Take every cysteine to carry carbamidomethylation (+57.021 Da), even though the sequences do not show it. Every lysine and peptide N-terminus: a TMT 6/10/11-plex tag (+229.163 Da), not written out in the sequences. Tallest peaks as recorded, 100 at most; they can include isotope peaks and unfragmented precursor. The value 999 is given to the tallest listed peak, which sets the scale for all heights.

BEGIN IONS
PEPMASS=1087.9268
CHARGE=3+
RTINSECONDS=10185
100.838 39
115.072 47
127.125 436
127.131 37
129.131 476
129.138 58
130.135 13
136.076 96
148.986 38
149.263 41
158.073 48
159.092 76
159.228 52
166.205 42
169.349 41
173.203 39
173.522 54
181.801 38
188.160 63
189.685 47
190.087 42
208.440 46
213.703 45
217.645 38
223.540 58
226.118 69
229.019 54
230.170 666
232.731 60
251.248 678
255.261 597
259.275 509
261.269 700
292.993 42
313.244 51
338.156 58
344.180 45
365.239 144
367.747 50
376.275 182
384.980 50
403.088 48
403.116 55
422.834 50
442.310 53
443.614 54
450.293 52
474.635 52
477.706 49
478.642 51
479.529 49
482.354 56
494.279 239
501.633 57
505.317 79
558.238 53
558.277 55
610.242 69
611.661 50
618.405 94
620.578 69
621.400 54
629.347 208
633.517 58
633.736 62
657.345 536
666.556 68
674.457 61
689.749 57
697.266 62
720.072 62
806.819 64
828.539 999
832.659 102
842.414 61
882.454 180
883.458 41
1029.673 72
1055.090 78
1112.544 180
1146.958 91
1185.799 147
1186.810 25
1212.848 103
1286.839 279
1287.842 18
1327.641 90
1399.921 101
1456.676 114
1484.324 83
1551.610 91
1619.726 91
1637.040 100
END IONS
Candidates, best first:
- YTYPQTESQEYGWITKPLIEK, 99%
Mods: only the fixed ones
Monoisotopic mass: 3260.7578 Da
Error: +0.2 ppm
Intensity explained: 48%
Bond coverage: 14 of 20
Species: Mytilus galloprovincialis
Observed mass: 3260.759 Da
Residues the ladder does not order: Y1-T2, P4-Q5, T6-E7, S8-Q9, G12-W13, P17-L18
Peak identities: 376.275 is y(1), 505.317 is y(2), 618.405 is y(3), 828.539 is y(5), 1185.799 is y(6), 1286.839 is y(7), 1399.921 is y(8), 494.279 is b(2), 657.345 is b(3), 882.454 is b(5), 1112.544 is b(7), 1327.641 is b(9), 1456.676 is b(10), 1619.726 is b(11), 365.239 is a(1), 629.347 is a(3), 136.076 is imm. Y, 159.092 is imm. W, 230.170 is intact tag, 127.125 is reporter ion, 127.131 is reporter ion, 129.131 is reporter ion, 129.138 is reporter ion, 130.135 is reporter ion, 883.458 is b(5) M+1, 1186.810 is y(6) M+1, 1287.842 is y(7) M+1

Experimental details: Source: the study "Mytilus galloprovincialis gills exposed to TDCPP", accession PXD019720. Species: Mytilus galloprovincialis. Sample conditions: run type: fraction series; material: gills; mixed conditions: control, solvent control (acetone) and TDCPP 10 µg/L at 7 and 28 days; extract: high pH reversed-phase peptide fraction; fraction: fraction 6. Digest: trypsin. The mass spectrometer used for acquisition was LTQ Orbitrap Elite.